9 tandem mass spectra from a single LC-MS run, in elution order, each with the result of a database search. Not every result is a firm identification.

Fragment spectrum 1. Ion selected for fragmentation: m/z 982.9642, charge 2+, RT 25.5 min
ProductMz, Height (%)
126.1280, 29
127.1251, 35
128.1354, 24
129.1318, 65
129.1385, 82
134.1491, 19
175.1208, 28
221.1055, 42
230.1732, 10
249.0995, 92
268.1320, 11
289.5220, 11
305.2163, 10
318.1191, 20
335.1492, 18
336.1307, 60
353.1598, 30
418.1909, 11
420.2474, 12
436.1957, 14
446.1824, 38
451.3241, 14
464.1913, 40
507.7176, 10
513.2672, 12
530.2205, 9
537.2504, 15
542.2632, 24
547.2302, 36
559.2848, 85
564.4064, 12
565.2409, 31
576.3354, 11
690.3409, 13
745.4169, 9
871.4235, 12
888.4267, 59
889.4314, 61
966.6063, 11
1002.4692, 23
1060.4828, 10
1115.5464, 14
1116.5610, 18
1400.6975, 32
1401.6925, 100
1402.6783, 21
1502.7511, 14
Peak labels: y1 = 175.1208 | y5 = 559.2848 | y8 = 888.4267 | y9 = 1002.4692 | y10 = 1115.5464 | y13 = 1400.6975 | b2 = 249.0995 | b3 = 336.1307 | b4 = 464.1913 | b5 = 565.2409 | y5-NH3 = 542.2632 | b3-H2O = 318.1191 | b4-H2O = 446.1824 | b5-H2O = 547.2302 | b10-NH3 = 1060.4828 | a2 = 221.1055 | a4 = 436.1957 | int. HSQ-H2O = 335.1492 | int. HSQ = 353.1598 | int. PSTLN = 513.2672 | y8 isotope = 889.4314
Rank 1: Q[Ammonia-loss]HSQTPSTLNPTMPASER
Estimated probability: 0.35
Lower-ranked matches: QHSQ[Ammonia-loss]TPSTLNPTMPASER - 0.35

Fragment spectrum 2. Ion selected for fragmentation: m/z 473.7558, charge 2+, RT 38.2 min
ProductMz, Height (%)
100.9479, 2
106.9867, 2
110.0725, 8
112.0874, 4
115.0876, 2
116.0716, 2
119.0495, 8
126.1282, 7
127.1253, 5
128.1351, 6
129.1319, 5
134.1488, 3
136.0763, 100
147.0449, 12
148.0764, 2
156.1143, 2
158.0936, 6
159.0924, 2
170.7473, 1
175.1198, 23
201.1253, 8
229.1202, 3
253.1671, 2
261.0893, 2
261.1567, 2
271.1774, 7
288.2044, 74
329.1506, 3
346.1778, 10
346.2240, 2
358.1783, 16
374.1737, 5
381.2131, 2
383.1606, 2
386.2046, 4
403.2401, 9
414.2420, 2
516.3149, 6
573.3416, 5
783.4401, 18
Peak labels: y1 = 175.1198 | y2 = 288.2044 | y4 = 516.3149 | y5 = 573.3416 | y7 = 783.4401 | b2 = 261.0893 | b3 = 374.1737 | y1-NH3 = 158.0936 | y2-NH3 = 271.1774 | y3-NH3 = 386.2046 | a3 = 346.1778 | int. LD-CO = 201.1253 | int. LD = 229.1202 | int. N[Ammonia-loss]LGL = 381.2131 | imm. R-NH3 = 112.0874 | imm. Y = 136.0763
Rank 1: YN[Ammonia-loss]LGLDLR
Estimated probability: 0.75

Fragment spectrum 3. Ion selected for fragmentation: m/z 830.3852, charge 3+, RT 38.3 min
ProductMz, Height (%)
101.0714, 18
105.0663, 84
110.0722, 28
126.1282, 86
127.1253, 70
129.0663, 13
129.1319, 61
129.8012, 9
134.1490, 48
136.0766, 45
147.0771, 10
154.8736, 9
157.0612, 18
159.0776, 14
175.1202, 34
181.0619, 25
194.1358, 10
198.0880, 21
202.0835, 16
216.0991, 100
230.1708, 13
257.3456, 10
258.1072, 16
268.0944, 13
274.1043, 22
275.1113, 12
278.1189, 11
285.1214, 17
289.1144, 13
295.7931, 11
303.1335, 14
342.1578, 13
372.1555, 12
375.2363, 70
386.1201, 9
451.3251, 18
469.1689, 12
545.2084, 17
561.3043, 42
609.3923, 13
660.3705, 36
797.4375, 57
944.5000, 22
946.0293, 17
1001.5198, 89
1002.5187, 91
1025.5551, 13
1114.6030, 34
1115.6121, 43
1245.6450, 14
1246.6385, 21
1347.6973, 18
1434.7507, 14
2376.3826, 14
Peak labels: y1 = 175.1202 | y3 = 375.2363 | y5 = 561.3043 | y6 = 660.3705 | y7 = 797.4375 | y8 = 944.5000 | y9 = 1001.5198 | y10 = 1114.6030 | y11 = 1245.6450 | b2 = 216.0991 | b3 = 303.1335 | b2-H2O = 198.0880 | b3-H2O = 285.1214 | b4-H2O = 372.1555 | int. GA = 129.0663 | int. AS = 159.0776 | int. SN = 202.0835 | int. ADS = 274.1043 | int. SSN = 289.1144 | int. GFH = 342.1578 | imm. Q = 101.0714 | imm. H = 110.0722 | imm. Y = 136.0766 | y9 isotope = 1002.5187 | y10 isotope = 1115.6121 | y11 isotope = 1246.6385
Rank 1: SQSSNYGASSSSTMIGFHVADSLR
Estimated probability: 0.90
Elemental formula: C103H161N31O39S | Share of listed intensity explained: 58% | Bonds covered: 11 of 23

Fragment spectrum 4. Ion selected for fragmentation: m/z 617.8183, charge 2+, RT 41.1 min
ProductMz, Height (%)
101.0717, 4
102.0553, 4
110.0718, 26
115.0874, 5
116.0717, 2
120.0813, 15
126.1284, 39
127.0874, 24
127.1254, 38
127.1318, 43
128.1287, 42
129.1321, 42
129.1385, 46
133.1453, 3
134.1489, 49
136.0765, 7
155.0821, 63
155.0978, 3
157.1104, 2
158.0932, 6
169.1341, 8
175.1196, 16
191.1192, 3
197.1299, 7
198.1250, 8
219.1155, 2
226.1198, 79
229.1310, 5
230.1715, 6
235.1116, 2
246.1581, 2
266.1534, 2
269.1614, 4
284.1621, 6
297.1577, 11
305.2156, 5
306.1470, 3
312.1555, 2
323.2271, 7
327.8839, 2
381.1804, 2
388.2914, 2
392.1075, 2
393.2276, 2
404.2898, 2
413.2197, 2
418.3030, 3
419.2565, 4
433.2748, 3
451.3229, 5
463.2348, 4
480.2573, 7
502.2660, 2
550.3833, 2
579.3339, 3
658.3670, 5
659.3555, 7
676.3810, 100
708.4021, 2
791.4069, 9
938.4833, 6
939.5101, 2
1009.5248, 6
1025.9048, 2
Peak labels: y1 = 175.1196 | y2 = 246.1581 | y3 = 393.2276 | y4 = 480.2573 | y5 = 579.3339 | y6 = 676.3810 | y7 = 791.4069 | y8 = 938.4833 | y9 = 1009.5248 | b2 = 155.0821 | b3 = 226.1198 | b4 = 297.1577 | y1-H2O = 157.1104 | y1-NH3 = 158.0932 | y2-NH3 = 229.1310 | y4-NH3 = 463.2348 | y6-H2O = 658.3670 | y6-NH3 = 659.3555 | a2 = 127.0874 | a3 = 198.1250 | a4 = 269.1614 | int. PV-CO = 169.1341 | int. AF-CO = 191.1192 | int. PV = 197.1299 | int. AF = 219.1155 | int. PVS-H2O = 266.1534 | int. PVS = 284.1621 | int. SFA = 306.1470 | int. DPV = 312.1555 | int. PVSFA = 502.2660 | imm. F = 120.0813
Rank 1: [Delta:H(2)C(2)]-AGAAFDPVSFAR
Estimated probability: 0.90
Share of listed intensity explained: 51% | Bonds covered: 10 of 11

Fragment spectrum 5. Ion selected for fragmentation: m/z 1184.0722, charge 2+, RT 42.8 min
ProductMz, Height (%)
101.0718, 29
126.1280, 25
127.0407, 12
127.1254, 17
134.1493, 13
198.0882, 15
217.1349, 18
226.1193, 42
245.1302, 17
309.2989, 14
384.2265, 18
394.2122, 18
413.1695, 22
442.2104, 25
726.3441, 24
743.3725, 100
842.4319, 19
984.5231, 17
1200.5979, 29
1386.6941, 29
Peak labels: y7 = 743.3725 | y8 = 842.4319 | y10 = 984.5231 | y12 = 1200.5979 | y14 = 1386.6941 | b2 = 245.1302 | y7-NH3 = 726.3441 | b4-H2O = 442.2104 | a2 = 217.1349 | int. PQ = 226.1193 | int. PGEE = 413.1695 | imm. Q = 101.0718
Rank 1: FPQSVYQMSVSEAAVPGEEVGR
Estimated probability: 0.90
Elemental formula: C103H159N27O35S | Share of listed intensity explained: 74% | Bonds covered: 6 of 21

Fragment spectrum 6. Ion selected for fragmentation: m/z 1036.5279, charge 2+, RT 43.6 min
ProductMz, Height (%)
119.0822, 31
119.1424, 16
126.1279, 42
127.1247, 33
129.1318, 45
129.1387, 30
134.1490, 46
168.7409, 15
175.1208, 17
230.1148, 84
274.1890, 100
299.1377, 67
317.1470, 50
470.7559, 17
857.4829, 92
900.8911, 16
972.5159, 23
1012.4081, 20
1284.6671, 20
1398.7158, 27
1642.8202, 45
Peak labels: y1 = 175.1208 | y2 = 274.1890 | y8 = 857.4829 | y9 = 972.5159 | y12 = 1284.6671 | y14 = 1398.7158 | y16 = 1642.8202 | b2 = 230.1148 | b3 = 317.1470 | b3-H2O = 299.1377
Rank 1: TQSLPFGGPSQN[Deamidated]GLLQGDVR
Estimated probability: 0.90
Elemental formula: C89H142N26O31 | Share of listed intensity explained: 63% | Bonds covered: 9 of 19

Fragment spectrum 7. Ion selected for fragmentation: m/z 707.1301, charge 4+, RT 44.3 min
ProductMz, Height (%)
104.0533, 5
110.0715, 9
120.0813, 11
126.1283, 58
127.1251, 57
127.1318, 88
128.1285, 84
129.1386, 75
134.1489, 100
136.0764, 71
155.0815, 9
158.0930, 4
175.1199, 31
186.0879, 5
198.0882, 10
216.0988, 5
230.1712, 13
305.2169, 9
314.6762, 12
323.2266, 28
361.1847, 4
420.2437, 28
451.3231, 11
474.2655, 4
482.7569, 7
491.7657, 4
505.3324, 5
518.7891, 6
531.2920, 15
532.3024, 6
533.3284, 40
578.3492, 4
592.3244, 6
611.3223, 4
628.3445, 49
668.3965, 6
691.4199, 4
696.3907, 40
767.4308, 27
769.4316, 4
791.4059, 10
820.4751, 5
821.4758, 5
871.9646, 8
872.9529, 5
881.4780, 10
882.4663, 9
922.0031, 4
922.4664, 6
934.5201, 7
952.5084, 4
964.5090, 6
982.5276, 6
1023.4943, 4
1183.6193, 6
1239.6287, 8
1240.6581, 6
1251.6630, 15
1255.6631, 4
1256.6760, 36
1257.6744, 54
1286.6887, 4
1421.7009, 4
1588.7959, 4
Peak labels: y1 = 175.1199 | y3 = 361.1847 | y6 = 696.3907 | y7 = 767.4308 | y8 = 881.4780 | y9 = 982.5276 | y9++ = 491.7657 | b13 = 1257.6744 | y1-NH3 = 158.0930 | y9-H2O = 964.5090 | y9-H2O++ = 482.7569 | y10-H2O++ = 532.3024 | y25-H2O++ = 1240.6581 | imm. H = 110.0715 | imm. F = 120.0813
Rank 1: EVPISNGSGFVVASDGLIVTNAHVVADR picked at isotope +2
Estimated probability: 0.55
Lower-ranked matches: EVPISN[Deamidated]GSGFVVASDGLIVTNAHVVADR picked at isotope +1 - 0.05

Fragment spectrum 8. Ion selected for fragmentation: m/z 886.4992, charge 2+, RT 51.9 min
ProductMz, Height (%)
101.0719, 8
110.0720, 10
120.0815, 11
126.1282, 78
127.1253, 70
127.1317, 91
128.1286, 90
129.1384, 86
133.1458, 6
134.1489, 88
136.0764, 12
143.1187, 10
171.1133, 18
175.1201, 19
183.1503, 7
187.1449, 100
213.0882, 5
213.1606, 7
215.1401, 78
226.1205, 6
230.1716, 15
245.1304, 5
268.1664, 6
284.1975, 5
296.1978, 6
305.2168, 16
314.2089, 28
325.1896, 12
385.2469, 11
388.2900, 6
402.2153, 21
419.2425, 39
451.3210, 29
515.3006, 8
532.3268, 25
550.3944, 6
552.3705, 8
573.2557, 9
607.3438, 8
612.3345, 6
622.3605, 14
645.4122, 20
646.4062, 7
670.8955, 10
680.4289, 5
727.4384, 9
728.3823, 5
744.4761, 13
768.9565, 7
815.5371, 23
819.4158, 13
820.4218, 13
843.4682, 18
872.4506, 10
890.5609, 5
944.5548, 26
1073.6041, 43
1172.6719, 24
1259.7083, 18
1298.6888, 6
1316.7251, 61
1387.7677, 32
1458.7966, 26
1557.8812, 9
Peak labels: y1 = 175.1201 | y3 = 419.2425 | y4 = 532.3268 | y5 = 645.4122 | y6 = 744.4761 | y8 = 944.5548 | y9 = 1073.6041 | y10 = 1172.6719 | y11 = 1259.7083 | y12 = 1316.7251 | y13 = 1387.7677 | y14 = 1458.7966 | y15 = 1557.8812 | b2 = 215.1401 | b3 = 314.2089 | b4 = 385.2469 | y3-NH3 = 402.2153 | y4-NH3 = 515.3006 | b3-H2O = 296.1978 | a2 = 187.1449 | int. VA-CO = 143.1187 | int. VA = 171.1133 | int. IV = 213.1606 | int. PF = 245.1304 | int. IVA = 284.1975 | imm. F = 120.0815
Rank 1: TIVAAGSVEEAVILPFR
Estimated probability: 0.90
Elemental formula: C81H134N20O24 | Share of listed intensity explained: 45% | Bonds covered: 13 of 16

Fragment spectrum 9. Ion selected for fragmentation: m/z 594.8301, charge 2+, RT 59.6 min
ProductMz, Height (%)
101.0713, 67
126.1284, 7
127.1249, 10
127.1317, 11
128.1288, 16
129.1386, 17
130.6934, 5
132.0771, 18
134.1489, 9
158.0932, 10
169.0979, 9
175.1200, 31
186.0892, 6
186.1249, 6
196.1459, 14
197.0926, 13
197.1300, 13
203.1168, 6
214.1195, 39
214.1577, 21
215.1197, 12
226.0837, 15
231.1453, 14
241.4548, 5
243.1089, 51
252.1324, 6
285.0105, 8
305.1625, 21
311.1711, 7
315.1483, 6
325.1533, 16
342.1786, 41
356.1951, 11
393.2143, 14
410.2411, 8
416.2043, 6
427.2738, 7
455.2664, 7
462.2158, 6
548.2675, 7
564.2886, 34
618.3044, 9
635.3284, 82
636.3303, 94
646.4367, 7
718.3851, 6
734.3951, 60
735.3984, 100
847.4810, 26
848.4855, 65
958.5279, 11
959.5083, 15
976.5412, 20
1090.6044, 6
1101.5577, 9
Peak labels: y1 = 175.1200 | y5 = 564.2886 | y6 = 635.3284 | y7 = 734.3951 | y8 = 847.4810 | b2 = 214.1195 | b3 = 342.1786 | b4 = 455.2664 | y1-NH3 = 158.0932 | y2-NH3 = 305.1625 | y6-NH3 = 618.3044 | b2-NH3 = 197.0926 | b3-NH3 = 325.1533 | a2 = 186.1249 | int. AGG = 186.0892 | int. GGQ = 243.1089 | int. NQL = 356.1951 | imm. Q = 101.0713
Rank 1: VNQLVAGGQFR
Estimated probability: 0.99
Elemental formula: C52H85N17O15 | Share of listed intensity explained: 46% | Bonds covered: 6 of 10

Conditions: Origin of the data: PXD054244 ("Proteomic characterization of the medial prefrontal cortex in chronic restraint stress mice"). The specimen is from Mus musculus. Chronic restraint stress was used to model depression in mice, and proteins of the medial prefrontal cortex were compared between stressed and control mice by TMT-labelled quantitative proteomics. Differential proteins were analysed for functional enrichment, pointing to synaptic function, autophagy and Wnt2b/beta-catenin signalling. The enzyme used for digestion was trypsin. The data come from Orbitrap Fusion Lumos.